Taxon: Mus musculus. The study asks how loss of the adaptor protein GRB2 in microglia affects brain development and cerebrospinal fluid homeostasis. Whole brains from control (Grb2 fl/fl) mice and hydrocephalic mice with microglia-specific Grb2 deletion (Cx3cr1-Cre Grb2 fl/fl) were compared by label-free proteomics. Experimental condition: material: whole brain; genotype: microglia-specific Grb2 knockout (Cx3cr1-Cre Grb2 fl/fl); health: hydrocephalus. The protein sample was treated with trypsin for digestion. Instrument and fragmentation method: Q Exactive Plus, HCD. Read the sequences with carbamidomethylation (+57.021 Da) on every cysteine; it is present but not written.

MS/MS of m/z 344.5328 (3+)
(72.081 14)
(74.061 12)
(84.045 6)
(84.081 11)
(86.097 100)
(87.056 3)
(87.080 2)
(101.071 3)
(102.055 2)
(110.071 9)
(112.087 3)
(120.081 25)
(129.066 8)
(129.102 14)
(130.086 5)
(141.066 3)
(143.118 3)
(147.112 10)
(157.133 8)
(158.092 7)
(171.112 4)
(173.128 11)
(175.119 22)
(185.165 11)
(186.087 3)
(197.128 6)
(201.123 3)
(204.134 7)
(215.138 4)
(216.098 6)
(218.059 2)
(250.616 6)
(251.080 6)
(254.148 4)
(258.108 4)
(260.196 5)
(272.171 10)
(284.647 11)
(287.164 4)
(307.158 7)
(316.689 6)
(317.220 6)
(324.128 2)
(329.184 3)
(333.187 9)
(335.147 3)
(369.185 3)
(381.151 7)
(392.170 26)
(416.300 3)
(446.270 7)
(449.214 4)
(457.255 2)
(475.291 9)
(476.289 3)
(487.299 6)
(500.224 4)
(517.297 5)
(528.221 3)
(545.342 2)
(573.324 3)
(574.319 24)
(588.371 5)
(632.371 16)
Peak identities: {"a1": 74.061, "imm(E-H2O)": 84.045, "imm(K-NH3)": 84.081, "imm(L/I)": 86.097, "imm(N)": 87.056, "imm(E)": 102.055, "imm(R-NH3)": 112.087, "y1-NH3": 158.092, "y1": 175.119, "b2": 216.098, "y5^2+": 316.689, "y3": 416.300, "y8-NH3^2+": 457.255, "y4": 545.342, "y5": 632.371}
Best match: TNAISEIKR
Posterior probability: 99%
Intensity explained: 37% | Bonds covered: 5 of 8 | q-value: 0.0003 | Taxon: Mus musculus | Precursor neutral mass: 1030.577 Da